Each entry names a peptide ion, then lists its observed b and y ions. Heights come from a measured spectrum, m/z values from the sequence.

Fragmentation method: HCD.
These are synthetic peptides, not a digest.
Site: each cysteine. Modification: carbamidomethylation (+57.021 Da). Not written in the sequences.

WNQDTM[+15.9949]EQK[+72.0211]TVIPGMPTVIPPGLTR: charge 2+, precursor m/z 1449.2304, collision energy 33
175.119,32 [y1]; 276.167,23 [y2]; 301.130,21 [b2]; 446.272,22 [y4]; 543.325,39 [y5]
544.215,12 [b4]; 640.378,801 [y6]; 753.462,79 [y7]; 852.530,19 [y8]; 921.341,26 [b7]
1049.399,18 [b8]; 1050.631,196 [y10]; 1181.671,12 [y11]; 1238.693,35 [y12]; 1249.515,18 [b9]
1335.745,999 [y13]; 1350.563,19 [b10]; 1448.829,239 [y14]; 1547.898,69 [y15]; 1648.945,90 [y16]
1849.062,32 [y17]; 1977.120,12 [y18]

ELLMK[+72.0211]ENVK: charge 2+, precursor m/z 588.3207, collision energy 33
147.113,161 [y1]; 243.134,632 [b2]; 246.181,88 [y2]; 356.218,822 [b3]; 360.224,210 [y3]
487.258,116 [b4]; 489.267,127 [y4]; 689.383,860 [y5]; 820.423,999 [y6]; 933.507,232 [y7]

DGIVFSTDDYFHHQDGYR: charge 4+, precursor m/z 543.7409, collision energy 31
173.056,74 [b2]; 175.119,999 [y1]; 286.140,698 [b3]; 395.204,514 [y3]; 408.184,85 [y9+++]
456.707,133 [y7++]; 532.277,30 [b5]; 611.773,158 [y9++]; 619.309,50 [b6]; 669.286,117 [y10++]
726.800,207 [y11++]; 775.348,71 [y6]; 777.324,191 [y12++]; 820.840,566 [y13++]; 894.374,170 [y14++]
912.407,204 [y7]; 943.908,134 [y15++]; 1059.475,312 [y8]; 1337.566,125 [y10]

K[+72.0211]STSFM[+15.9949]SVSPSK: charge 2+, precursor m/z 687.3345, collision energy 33
147.113,800 [y1]; 604.330,225 [y6]; 770.339,999 [b6]; 857.371,442 [b7]; 898.434,406 [y8]
956.439,115 [b8]; 985.466,149 [y9]; 1043.471,301 [b9]

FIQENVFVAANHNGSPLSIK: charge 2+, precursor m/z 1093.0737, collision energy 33
147.113,128 [y1]; 260.197,59 [y2]; 261.160,208 [b2]; 347.229,234 [y3]; 389.218,421 [b3]
518.261,182 [b4]; 557.366,534 [y5]; 604.823,50 [y12++]; 632.304,204 [b5]; 644.398,82 [y6]
701.419,177 [y7]; 727.891,50 [y14++]; 731.372,321 [b6]; 815.462,370 [y8]; 878.441,82 [b7]
952.521,300 [y9]; 962.997,92 [y18++]; 963.479,63 [b18++]; 977.509,35 [b8]; 1019.539,36 [y19++]
1048.546,61 [b9]; 1066.564,288 [y10]; 1119.583,34 [b10]; 1137.601,490 [y11]; 1208.638,999 [y12]
1307.707,536 [y13]; 1370.685,42 [b12]; 1454.775,839 [y14]; 1553.844,174 [y15]; 1667.886,176 [y16]
1796.929,112 [y17]

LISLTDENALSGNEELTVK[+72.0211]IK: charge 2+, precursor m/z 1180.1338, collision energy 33
147.113,303 [y1]; 227.175,385 [b2]; 260.197,390 [y2]; 314.207,643 [b3]; 460.313,967 [y3]
559.381,264 [y4]; 643.366,113 [b6]; 660.429,372 [y5]; 773.513,209 [y6]; 902.556,163 [y7]
957.489,264 [b9]; 1202.663,504 [y10]; 1289.695,999 [y11]; 1402.779,607 [y12]; 1473.816,325 [y13]
1587.859,275 [y14]; 1831.928,168 [y16]

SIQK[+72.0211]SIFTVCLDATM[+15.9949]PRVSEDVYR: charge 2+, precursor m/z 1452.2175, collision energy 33
175.119,999 [y1]; 201.123,332 [b2]; 329.182,683 [b3]; 1439.695,571 [y12]

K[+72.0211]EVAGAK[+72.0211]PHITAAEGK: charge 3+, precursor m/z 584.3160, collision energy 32
147.113,210 [y1]; 204.134,475 [y2]; 238.129,9 [y5++]; 330.166,932 [b2]; 333.177,76 [y3]
404.214,55 [y4]; 413.725,94 [y8++]; 414.727,7 [b7++]; 429.234,322 [b3]; 462.251,141 [y9++]
463.253,44 [b8++]; 475.251,63 [y5]; 500.271,81 [b4]; 531.783,15 [b9++]; 557.293,28 [b5]
562.309,118 [y10++]; 576.299,311 [y6]; 597.828,84 [y11++]; 626.338,355 [y12++]; 638.848,14 [b11++]
661.857,716 [y13++]; 674.367,15 [b12++]; 689.383,150 [y7]; 711.391,514 [y14++]; 775.912,65 [y15++]
826.442,71 [y8]; 828.446,19 [b7]; 923.495,999 [y9]; 925.499,76 [b8]; 1062.558,5 [b9]
1123.611,45 [y10]; 1194.648,32 [y11]; 1251.669,40 [y12]; 1276.690,26 [b11]; 1322.706,36 [y13]

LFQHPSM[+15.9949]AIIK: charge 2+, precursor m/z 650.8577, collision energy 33
147.113,428 [y1]; 260.197,266 [y2]; 261.160,208 [b2]; 389.218,188 [b3]; 429.202,69 [b7++]
456.752,101 [y8++]; 464.721,143 [b8++]; 526.277,269 [b4]; 678.385,88 [y6]; 775.438,999 [y7]
857.397,139 [b7]; 912.497,259 [y8]; 928.435,411 [b8]; 1041.519,249 [b9]

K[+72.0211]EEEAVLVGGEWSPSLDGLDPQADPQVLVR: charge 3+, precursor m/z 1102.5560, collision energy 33
175.119,163 [y1]; 387.271,73 [y3]; 561.817,312 [y10++]; 711.451,999 [y6]; 758.357,142 [b6]
826.478,157 [y7]; 871.441,139 [b7]; 897.515,202 [y8]; 910.481,90 [y17++]; 970.509,191 [b8]
1025.574,97 [y9]; 1122.627,919 [y10]; 1213.595,93 [b11]; 1237.654,235 [y11]; 1399.674,59 [b12]
1407.759,92 [y13]; 1486.706,144 [b13]

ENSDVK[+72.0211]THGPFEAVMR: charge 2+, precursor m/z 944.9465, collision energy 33
175.119,276 [y1]; 244.093,74 [b2]; 306.159,80 [y2]; 405.228,47 [y3]; 446.152,148 [b4]
476.265,196 [y4]; 522.258,128 [y9++]; 545.220,66 [b5]; 572.782,41 [y10++]; 605.308,39 [y5]
672.840,176 [y11++]; 722.374,145 [y12++]; 779.888,49 [y13++]; 823.404,64 [y14++]; 849.429,318 [y7]
880.425,85 [y15++]; 906.450,999 [y8]; 1040.464,67 [b9]; 1043.509,636 [y9]; 1144.557,689 [y10]
1344.673,461 [y11]; 1443.741,72 [y12]; 1558.768,54 [y13]

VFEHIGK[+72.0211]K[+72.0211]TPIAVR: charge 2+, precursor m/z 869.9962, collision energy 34
175.119,759 [y1]; 247.144,152 [b2]; 274.187,97 [y2]; 345.224,146 [y3]; 513.246,488 [b4]
555.361,273 [y5]; 626.330,230 [b5]; 656.409,154 [y6]; 856.525,219 [y7]; 1113.663,999 [y9]
1226.747,419 [y10]